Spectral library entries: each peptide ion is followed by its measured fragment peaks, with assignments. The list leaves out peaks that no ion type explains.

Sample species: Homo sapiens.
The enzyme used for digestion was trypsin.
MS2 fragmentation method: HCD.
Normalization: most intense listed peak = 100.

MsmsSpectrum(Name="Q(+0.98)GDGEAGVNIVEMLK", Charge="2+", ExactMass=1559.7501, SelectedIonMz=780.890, mz_array=np.array([129.1033, 130.0873, 147.1139, 169.0618, 170.0459, 173.0570, 187.0728, 201.0883, 228.1359, 229.1198, 230.0785, 258.1105, 260.1990, 271.1419, 284.0894, 302.1004, 341.1115, 359.1234, 360.1611, 373.1385, 384.2275, 391.2403, 456.2472, 460.1713, 470.1554, 488.1629, 502.2752, 520.2841, 541.1916, 559.2042, 598.2130, 619.3522, 697.2832, 732.4377, 846.4809, 924.4147, 945.5480, 1002.5728, 1073.6105, 1202.6558, 1259.6713, 1374.6993]), intensity_array=np.array([6, 6, 13, 14, 4, 10, 30, 5, 4, 3, 6, 12, 12, 4, 33, 25, 39, 7, 4, 6, 4, 21, 5, 4, 39, 6, 5, 29, 20, 4, 15, 29, 6, 13, 55, 9, 18, 100, 89, 12, 11, 3]), ion=["y1-H2O", "y1-NH3", "y1", "b2-H2O", "b2-NH3", "internal-GD", "b2", "internal-EA", "internal-NI", "internal-VE", "internal-GDG", "internal-GEA", "y2", "internal-GVN", "b3-H2O", "b3", "b4-H2O", "b4", "internal-VEM", "internal-DGEA", "internal-GVNI", "y3", "internal-NIVE", "a5", "b5-H2O", "b5", "y4-H2O", "y4", "b6-H2O", "b6", "b7-H2O", "y5", "b8-H2O", "y6", "y7", "b10-H2O", "y8", "y9", "y10", "y11", "y12", "y13"])
ID confidence: 0.99

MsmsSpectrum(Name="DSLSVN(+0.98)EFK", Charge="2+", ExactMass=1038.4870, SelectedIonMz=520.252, mz_array=np.array([72.0812, 84.0447, 84.0810, 86.0967, 88.0394, 102.0549, 120.0805, 129.1018, 130.0860, 147.1126, 159.1120, 173.1282, 175.0708, 183.1123, 185.0552, 187.1073, 201.1227, 203.0659, 217.0808, 245.0752, 276.1697, 288.1553, 294.1808, 298.1388, 316.1492, 385.1711, 403.1794, 405.2116, 423.2222, 538.2498, 637.3180, 706.3370, 724.3491, 837.4350]), intensity_array=np.array([18, 6, 5, 100, 7, 6, 11, 9, 3, 9, 3, 9, 25, 1, 5, 3, 9, 19, 3, 5, 3, 1, 21, 14, 3, 6, 3, 5, 7, 26, 16, 2, 41, 10]), ion=["V immonium", "E-H2O immonium", "K-NH3 immonium", "L/I immonium", "a1", "E immonium", "F immonium", "y1-H2O", "y1-NH3", "y1", "internal-SV-CO", "internal-SL-CO", "a2", "internal-SL-H2O", "b2-H2O", "internal-SV", "internal-SL", "b2", "internal-N(+0.98)E-CO", "internal-N(+0.98)E", "y2-H2O", "a3", "y2", "b3-H2O", "b3", "b4-H2O", "b4", "y3-H2O", "y3", "y4", "y5", "y6-H2O", "y6", "y7"])
ID confidence: 0.99

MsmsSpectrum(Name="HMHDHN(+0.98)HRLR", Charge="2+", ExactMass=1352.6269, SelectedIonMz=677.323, mz_array=np.array([110.0719, 112.0875, 157.1087, 175.1194, 253.0940, 269.1071, 288.2033, 388.1555, 390.1528, 406.1659, 417.2285, 503.1828, 505.1795, 521.1935, 534.2664, 543.2721, 563.3530, 564.3371, 581.3643, 608.7925, 630.2582, 640.2425, 658.2537, 668.3170, 696.3912, 755.2693, 773.2802, 833.4509, 930.4666, 948.4768, 1179.5264]), intensity_array=np.array([45, 3, 3, 12, 6, 17, 3, 9, 1, 3, 3, 3, 11, 52, 3, 5, 3, 7, 100, 3, 7, 1, 14, 38, 23, 4, 65, 40, 1, 1, 3]), ion=["H immonium", "R-NH3 immonium", "y1-H2O", "y1", "internal-HD", "b2", "y2", "b3-H2O", "internal-HDH", "b3", "y6++", "b4-H2O", "internal-HDHN(+0.98)", "b4", "y8-H2O++", "y8++", "y4-H2O", "y4-NH3", "y4", "y9++", "a5", "b5-H2O", "b5", "p-H2O++", "y5", "b6-H2O", "b6", "y6", "y7-H2O", "y7", "b9"])
ID confidence: 0.99